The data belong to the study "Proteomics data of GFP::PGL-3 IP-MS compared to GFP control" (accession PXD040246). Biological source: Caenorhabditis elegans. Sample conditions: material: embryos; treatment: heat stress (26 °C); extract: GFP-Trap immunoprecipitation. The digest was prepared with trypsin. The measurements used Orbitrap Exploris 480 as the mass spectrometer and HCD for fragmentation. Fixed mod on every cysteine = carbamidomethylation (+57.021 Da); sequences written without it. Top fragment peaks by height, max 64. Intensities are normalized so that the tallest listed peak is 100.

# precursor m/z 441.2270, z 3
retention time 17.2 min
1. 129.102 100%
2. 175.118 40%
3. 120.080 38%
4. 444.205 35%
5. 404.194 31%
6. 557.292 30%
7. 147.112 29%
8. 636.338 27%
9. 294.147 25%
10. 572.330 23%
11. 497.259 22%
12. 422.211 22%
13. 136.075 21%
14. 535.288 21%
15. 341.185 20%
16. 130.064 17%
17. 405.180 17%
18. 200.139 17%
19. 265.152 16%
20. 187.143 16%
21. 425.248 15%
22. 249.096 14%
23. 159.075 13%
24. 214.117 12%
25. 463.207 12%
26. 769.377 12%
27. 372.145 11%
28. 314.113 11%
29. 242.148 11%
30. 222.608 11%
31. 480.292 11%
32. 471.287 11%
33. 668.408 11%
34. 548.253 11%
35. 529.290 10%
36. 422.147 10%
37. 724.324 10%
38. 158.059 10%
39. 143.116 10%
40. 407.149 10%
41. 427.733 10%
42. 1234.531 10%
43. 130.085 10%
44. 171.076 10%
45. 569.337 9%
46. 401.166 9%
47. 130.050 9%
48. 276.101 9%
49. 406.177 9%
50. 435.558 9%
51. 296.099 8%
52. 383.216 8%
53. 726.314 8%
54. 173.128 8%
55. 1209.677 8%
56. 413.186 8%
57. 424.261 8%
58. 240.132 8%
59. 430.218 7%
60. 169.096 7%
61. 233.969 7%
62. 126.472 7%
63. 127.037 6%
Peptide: AKEDIETLQM(ox)K
Chance of being right: 99%
PTMs: oxidation on M10
Calculated monoisotopic mass: 1320.6595 Da
Mass error: -0.3 ppm
Share of listed intensity explained: 40%
Bond coverage: 8 of 10
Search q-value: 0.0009
From protein: HoloCentric chromosome binding Protein (hcp-2, Q22257)
Taxon: Caenorhabditis elegans
Observed mass: 1320.659 Da
Order taken from the database: A1-K2, E3-D4
Labelled peaks:
* 147.11 = y1
* 294.15 = y2
* 422.21 = y3
* 535.29 = y4
* 636.34 = y5
* 200.14 = b2
* 444.21 = b4
* 222.61 = b4^2
* 557.29 = b5
* 129.10 = y1-H2O
* 130.09 = y1-NH3
* 404.19 = y3-H2O
* 405.18 = y3-NH3
* 769.38 = b7-H2O
* 435.56 = precursor-NH3^3